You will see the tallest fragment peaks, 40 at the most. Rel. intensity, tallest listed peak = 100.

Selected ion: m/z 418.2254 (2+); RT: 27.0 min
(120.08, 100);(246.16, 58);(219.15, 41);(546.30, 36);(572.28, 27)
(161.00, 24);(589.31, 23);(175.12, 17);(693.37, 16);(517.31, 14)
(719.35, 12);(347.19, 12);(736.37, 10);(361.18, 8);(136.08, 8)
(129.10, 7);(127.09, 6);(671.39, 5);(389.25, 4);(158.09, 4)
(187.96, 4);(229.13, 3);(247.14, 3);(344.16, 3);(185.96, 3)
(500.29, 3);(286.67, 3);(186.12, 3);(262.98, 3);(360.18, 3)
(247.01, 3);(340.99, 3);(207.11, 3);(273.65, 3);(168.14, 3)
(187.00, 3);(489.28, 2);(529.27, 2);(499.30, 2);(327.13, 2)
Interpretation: none found

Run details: enzyme=trypsin.